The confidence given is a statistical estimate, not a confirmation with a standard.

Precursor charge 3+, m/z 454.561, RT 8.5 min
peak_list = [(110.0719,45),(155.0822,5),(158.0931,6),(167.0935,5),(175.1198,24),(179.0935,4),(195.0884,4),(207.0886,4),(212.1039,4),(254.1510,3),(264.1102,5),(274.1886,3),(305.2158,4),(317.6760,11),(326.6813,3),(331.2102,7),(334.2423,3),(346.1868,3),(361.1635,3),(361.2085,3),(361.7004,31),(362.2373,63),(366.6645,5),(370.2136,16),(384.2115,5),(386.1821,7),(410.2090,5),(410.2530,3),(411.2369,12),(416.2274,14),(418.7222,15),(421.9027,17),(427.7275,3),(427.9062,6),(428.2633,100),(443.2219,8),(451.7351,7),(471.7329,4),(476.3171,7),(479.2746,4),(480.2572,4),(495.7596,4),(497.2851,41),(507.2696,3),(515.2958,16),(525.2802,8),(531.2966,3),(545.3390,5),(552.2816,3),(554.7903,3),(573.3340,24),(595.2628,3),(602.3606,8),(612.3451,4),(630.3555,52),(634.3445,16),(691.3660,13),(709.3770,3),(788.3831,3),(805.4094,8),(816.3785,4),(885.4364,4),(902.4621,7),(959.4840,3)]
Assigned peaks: 110.0719: immonium H; 155.0822: internal PG; 158.0931: y1-17; 167.0935: internal GH-28; 175.1198: y1; 195.0884: internal GH; 212.1039: internal PN; 254.1510: internal PGV; 274.1886: y2; 305.2158: whole tag; 317.6760: y6-98(2+); 331.2102: y3; 334.2423: a1; 346.1868: y7-98(2+); 362.2373: b1; 366.6645: y6(2+); 384.2115: b5(2+); 410.2530: y4-18; 411.2369: y4-17; 418.7222: b6-98(2+); 421.9027: prec-98(3+); 428.2633: y4; 451.7351: y9-98(2+); 495.7596: b8-98(2+); 497.2851: y5-98; 545.3390: a3; 573.3340: b3; 595.2628: y5; 602.3606: a4; 612.3451: b4-18; 630.3555: b4; 634.3445: y6-98; 691.3660: y7-98; 805.4094: y8-98; 902.4621: y9-98
Interpretation: [+304.2071]-GPNGHS[+79.9663]PGVR (confidence 0.99)
Modifications: a TMTpro tag on the N-terminus and phosphorylation on S6
Monoisotopic mass: 1360.6574 Da
Matched intensity: 75%
Bonds covered: 8 of 9
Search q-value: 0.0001
Residues the ladder does not order: P2-N3

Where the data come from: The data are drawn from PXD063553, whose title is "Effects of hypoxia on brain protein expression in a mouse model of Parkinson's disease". The material is from Mus musculus. Experimental condition: strain: C57BL/6J; material: substantia nigra; extract: phosphopeptide enrichment (Fe-NTA); method: TMTpro multiplex, Orbitrap LC-MS/MS; mixed conditions: alpha-synuclein monomer or preformed fibril injection, normoxia (21% oxygen) or hypoxia (11% oxygen). Proteolysis: trypsin. MS/MS fragmentation: HCD.